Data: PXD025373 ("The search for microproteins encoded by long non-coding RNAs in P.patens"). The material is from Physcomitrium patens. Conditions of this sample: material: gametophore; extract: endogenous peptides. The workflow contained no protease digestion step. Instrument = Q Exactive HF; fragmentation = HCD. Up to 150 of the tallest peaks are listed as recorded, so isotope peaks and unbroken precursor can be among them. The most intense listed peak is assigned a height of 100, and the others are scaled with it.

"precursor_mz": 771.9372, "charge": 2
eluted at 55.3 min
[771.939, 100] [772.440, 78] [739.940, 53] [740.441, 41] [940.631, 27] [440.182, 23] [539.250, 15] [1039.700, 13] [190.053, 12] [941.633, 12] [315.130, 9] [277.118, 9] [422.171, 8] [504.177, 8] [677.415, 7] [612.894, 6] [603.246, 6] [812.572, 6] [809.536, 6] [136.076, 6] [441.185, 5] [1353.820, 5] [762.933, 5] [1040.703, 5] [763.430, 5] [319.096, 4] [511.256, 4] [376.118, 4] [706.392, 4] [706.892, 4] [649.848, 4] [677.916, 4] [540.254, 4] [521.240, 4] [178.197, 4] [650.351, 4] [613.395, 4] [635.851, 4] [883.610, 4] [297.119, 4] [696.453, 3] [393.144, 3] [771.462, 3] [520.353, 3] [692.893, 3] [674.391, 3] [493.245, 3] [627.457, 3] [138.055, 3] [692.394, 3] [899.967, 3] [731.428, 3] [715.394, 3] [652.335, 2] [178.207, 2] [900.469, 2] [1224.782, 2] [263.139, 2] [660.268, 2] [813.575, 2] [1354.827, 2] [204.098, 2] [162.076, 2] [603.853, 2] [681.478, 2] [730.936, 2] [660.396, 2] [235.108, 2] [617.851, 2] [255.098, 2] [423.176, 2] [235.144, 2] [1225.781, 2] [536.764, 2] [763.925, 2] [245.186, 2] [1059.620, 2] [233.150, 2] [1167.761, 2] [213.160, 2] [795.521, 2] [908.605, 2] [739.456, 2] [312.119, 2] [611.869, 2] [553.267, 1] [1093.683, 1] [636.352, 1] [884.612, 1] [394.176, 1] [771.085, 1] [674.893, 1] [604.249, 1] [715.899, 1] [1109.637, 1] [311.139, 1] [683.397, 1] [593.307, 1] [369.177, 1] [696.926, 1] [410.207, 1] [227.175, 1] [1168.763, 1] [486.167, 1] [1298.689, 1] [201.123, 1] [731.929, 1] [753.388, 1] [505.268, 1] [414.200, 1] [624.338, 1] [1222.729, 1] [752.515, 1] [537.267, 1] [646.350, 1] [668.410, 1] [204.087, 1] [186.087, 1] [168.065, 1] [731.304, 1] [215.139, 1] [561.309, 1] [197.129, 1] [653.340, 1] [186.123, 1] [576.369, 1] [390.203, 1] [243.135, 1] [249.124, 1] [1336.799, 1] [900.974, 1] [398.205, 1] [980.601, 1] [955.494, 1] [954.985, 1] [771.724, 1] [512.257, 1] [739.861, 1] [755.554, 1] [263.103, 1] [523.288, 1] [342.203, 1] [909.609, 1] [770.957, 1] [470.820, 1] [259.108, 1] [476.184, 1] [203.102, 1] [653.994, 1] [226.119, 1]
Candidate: [Acetyl]-M[Oxidation]EGQVGAGKRILIL - 99%
Modifications: acetylation on the N-terminus and oxidation on M1 | Elemental formula: C67H119N19O20S | Precursor error: -0.1 ppm | Bonds covered: 13 of 13 | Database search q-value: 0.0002 | Observed mass: 1541.860 Da | Order not fixed by the main ion series: none
Explained peaks: y2 +IL 245.186, y5 +RIL 627.457, y6 +K 755.554, y7 +G 812.572, y8 +A 883.610, y9 +G 940.631, y9^2 470.820, y10 +V 1039.700, y10^2 520.353, y11 +Q 1167.761, y12 +G 1224.782, y12^2 612.894, y13 +E 1353.820, y13^2 677.415, b1 +[Acetyl]-M[Oxidation] 190.053, b2 +E 319.096, b3 +G 376.118, b4 +Q 504.177, b5 +V 603.246, b6 +G 660.268, b7 +A 731.304, b10^2 +GKR 536.764, b11^2 +I 593.307, b12 +L 1298.689, b12^2 649.848, b13^2 +I 706.392, y2-18 227.175, y13-17 1336.799, y13-18^2 668.410, b2-64 255.098, b3-64 312.119, b4-64 440.182, b4-18 486.167, b5-64 539.250, a4 476.184, prec-64^2 739.940, prec-18^2 762.933, prec^2 771.939, GAG internal 186.087, EGQ-18 internal 297.119, EGQ internal 315.130, EGQV internal 414.200, b4-64+i 441.185, b10^2+i 537.267, b5-64+i 540.254, b5+i 604.249, y12^2+i 613.395, b12^2+i 650.351, y13^2+i 677.916, b13^2+i 706.892, prec-64^2+i 740.441, prec-18^2+i 763.430, prec-18^2+2i 763.925, prec^2+i 772.440, y7+i 813.575, y8+i 884.612, y9+i 941.633, y10+i 1040.703, y11+i 1168.763, y12+i 1225.781, y13+i 1354.827